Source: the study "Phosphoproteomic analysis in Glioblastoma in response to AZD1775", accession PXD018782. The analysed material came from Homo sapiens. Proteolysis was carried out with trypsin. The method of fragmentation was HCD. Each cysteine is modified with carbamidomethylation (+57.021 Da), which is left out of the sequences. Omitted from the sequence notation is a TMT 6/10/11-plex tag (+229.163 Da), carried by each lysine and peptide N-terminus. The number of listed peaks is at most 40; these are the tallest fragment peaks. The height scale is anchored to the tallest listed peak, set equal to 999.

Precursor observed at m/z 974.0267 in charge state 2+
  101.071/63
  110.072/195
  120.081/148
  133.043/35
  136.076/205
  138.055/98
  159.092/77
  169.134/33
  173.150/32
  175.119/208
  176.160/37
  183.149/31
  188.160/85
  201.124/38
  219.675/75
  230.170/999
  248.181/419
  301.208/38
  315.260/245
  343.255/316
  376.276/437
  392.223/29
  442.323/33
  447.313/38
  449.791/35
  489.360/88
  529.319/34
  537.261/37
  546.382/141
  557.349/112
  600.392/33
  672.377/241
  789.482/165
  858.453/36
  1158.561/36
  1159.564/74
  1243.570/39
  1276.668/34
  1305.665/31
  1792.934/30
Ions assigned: {"376.28": "y1 +K", "489.36": "y2 +L", "546.38": "y3 +G", "789.48": "y5 +GW", "343.26": "b1 +I", "442.32": "b2 +V", "557.35": "b3 +D", "672.38": "b4 +D", "858.45": "b5 +W", "1158.56": "b8 +AND", "315.26": "a1", "159.09": "Imm-W", "230.17": "cleaved tag"}
Sequence: IVDDWANDGWGLK [almost certain]
Precursor error: +4.4 ppm; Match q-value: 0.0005; Protein match: Calnexin (CANX, P27824); Location: 446-458; Precursor neutral mass: 1946.039 Da; Residues whose order the peaks leave open: A6-D8, G9-W10